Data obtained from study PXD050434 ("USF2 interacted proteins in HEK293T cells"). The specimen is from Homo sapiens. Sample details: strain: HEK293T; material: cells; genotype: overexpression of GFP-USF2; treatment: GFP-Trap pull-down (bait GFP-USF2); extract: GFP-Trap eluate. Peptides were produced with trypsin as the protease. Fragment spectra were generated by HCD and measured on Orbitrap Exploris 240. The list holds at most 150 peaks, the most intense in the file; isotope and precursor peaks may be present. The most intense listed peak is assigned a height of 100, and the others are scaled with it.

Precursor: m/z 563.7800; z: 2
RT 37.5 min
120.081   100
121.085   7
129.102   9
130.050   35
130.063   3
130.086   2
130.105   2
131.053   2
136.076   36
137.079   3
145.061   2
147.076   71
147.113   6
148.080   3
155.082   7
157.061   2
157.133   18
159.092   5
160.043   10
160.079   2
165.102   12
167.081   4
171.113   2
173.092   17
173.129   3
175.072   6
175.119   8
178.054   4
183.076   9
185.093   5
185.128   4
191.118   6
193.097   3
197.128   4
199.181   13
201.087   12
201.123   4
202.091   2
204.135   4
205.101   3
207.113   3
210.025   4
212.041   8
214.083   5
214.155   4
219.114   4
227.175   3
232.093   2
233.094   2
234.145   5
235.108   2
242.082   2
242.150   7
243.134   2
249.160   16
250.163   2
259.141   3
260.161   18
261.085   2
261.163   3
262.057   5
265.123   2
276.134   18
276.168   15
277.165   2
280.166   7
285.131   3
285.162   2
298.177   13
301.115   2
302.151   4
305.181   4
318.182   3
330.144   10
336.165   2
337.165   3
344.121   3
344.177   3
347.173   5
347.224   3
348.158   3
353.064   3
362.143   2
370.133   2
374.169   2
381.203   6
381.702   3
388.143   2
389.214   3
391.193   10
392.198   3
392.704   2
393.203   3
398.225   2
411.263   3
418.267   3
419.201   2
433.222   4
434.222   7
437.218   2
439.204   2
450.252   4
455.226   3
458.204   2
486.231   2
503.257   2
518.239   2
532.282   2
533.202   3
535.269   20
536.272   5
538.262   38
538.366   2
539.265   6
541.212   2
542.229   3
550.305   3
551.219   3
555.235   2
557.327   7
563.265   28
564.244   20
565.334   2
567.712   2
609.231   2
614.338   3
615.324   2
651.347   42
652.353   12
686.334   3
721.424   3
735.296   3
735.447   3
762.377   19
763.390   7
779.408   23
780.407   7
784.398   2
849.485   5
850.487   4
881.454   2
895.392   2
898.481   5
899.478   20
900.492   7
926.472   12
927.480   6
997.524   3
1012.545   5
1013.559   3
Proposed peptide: EAFQLFDRT
Confidence: firm, 99%
Other contenders: none in contention
Modifications: none
Molecular formula: C51H75N13O16
Calculated mass: 1125.5455 Da
Matched peaks:
276.168,y2
391.193,y3
538.262,y4
651.347,y5
779.408,y6
926.472,y7
997.524,y8
201.087,b2
348.158,b3
259.141,y2-NH3
374.169,y3-NH3
762.377,y6-NH3
381.203,y6-H2O 2+
455.226,y7-NH3 2+
183.076,b2-H2O
330.144,b3-H2O
458.204,b4-H2O
173.092,a2
347.173,int. AFQ
120.081,immonium F
121.085,immonium F iso1
202.091,b2 iso1
381.702,y6-H2O 2+ iso1
392.198,y3 iso1
539.265,y4 iso1
652.353,y5 iso1
780.407,y6 iso1
927.480,y7 iso1